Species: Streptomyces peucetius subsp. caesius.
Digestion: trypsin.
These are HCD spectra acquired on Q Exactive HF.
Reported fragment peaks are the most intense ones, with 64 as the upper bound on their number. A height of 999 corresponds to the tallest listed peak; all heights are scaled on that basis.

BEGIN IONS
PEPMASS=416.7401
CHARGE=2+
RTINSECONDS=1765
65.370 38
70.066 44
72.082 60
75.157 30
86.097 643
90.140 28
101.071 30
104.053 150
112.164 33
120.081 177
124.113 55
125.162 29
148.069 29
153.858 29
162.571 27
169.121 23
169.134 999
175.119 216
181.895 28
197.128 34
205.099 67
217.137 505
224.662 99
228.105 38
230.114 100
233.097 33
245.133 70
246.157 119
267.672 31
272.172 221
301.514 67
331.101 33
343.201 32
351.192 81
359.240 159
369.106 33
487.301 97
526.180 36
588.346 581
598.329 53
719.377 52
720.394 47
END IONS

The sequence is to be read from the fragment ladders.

A precursor at m/z 416.7401 with charge 2+ means a neutral mass of 831.466 Da.

y series, C-terminal residue first, counted from water plus a proton (19.018):
y1 175.119: +156.101 = R
y2 246.157: +71.038 = A
y3 359.240: +113.083 = L/I
y4 487.301: +128.061 = Q
y5 588.346: +101.045 = T
y6 719.377: +131.031 = M
Step from the last y ion to MH+: 113.10 = L/I

The matched peptide is LMTQLAR, calculated mass 831.464 Da. Caveat: nothing in these steps tells L from I.

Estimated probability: 0.99
Annotated peaks:
mz,ion
175.119,y1+
246.157,y2+
359.240,y3+
487.301,y4+
588.346,y5+
719.377,y6+
245.133,b2+
351.192,y6-H2O++
217.137,a2+
205.099,internal MT-CO
230.114,internal TQ
233.097,internal MT
86.097,imm. L/I
101.071,imm. Q
104.053,imm. M